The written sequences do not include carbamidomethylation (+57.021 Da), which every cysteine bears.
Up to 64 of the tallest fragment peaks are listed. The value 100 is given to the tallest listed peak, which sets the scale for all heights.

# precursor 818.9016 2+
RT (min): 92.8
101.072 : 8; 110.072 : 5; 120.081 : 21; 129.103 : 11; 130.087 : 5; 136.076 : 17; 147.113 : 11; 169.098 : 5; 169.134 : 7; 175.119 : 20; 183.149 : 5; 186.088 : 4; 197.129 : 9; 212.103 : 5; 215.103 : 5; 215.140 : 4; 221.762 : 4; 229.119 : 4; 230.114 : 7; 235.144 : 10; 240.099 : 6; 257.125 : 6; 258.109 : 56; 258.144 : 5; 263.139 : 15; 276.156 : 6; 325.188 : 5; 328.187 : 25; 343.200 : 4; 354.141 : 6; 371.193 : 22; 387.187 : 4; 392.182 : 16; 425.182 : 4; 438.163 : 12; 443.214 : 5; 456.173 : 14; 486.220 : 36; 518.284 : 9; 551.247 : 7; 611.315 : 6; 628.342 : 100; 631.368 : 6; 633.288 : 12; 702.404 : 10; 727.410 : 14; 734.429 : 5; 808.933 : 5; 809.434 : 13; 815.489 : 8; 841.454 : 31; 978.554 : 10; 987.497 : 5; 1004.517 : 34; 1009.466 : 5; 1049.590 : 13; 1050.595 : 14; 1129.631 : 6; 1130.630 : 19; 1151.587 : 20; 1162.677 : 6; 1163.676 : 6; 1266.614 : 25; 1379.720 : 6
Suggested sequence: [Carbamyl]-DVLDFYNVPIQDR (99%)
Modified residues: carbamylation on the N-terminus | Bonds covered: 8 of 12 | Protein: Large ribosomal subunit protein mL50 (MRPL50, Q8N5N7) | Residues: 125-137 | Precursor neutral mass: 1635.789 Da
Ions assigned:
  101.072 Q immonium
  120.081 F immonium
  136.076 Y immonium
  169.134 int(VP-CO)
  175.119 y1+
  197.129 int(VP)
  229.119 int(LD)
  230.114 a2+
  240.099 b2-H2O+
  258.109 b2+
  328.187 int(VLD)
  343.200 a3+
  371.193 b3+
  425.182 int(FYN)
  486.220 b4+
  611.315 y5-NH3+
  628.342 y5+
  633.288 b5+
  727.410 y6+
  841.454 y7+
  987.497 y8-NH3+
  1004.517 y8+
  1009.466 b8+
  1151.587 y9+
  1266.614 y10+
Probable second peptide in the scan: QGADTLAYIALLEEK, charge 2, m/z 817.94; its peaks: y1+ 147.113, b2+ 186.088, b3+ 257.125, y2+ 276.156, y4+ 518.284, y5+ 631.368, y6+ 702.404, y7+ 815.489, y8+ 978.554, y9+ 1049.590, y10+ 1162.677

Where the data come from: Sample source (organism): Homo sapiens. The sample: material: bladder tissue; method: LC-MS/MS, Q Exactive HF. Protein cleavage by trypsin. Fragmentation mode: HCD.